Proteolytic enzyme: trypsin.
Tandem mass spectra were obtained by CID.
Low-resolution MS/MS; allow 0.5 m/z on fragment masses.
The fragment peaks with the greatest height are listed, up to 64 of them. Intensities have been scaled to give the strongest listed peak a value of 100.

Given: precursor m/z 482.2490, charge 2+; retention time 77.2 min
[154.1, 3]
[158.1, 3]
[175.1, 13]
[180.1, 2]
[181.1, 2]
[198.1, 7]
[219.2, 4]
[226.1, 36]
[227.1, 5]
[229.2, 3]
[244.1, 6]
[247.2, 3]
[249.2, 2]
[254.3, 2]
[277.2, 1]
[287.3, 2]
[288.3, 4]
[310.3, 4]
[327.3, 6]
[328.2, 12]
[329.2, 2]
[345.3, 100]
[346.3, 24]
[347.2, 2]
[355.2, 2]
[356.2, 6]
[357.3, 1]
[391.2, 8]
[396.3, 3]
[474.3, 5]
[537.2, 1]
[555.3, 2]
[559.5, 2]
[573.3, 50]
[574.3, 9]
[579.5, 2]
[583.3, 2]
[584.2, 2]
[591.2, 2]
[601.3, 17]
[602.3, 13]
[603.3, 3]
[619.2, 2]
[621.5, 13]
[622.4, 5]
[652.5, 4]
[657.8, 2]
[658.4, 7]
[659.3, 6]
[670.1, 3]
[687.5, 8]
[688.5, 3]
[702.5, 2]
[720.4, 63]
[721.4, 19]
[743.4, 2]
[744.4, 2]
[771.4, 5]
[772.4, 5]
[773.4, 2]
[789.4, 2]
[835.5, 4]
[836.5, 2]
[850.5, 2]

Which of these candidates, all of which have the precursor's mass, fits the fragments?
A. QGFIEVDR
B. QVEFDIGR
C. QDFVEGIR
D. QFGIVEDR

Candidate C, QDFVEGIR.

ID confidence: very strong, 99%
Matched peaks:
y1-17	158.1
y1	175.1
b2-18	226.1
b2	244.1
y5(2+)	287.3
y2	288.3
y3-18	327.3
y3-17	328.2
y3	345.3
b3	391.2
y4	474.3
y5	573.3
y5 isotope	574.3
b5-18	601.3
b5	619.2
b6-18	658.4
y6	720.4
y6 isotope	721.4
b7-18	771.4
b7	789.4
y7	835.5
y7 isotope	836.5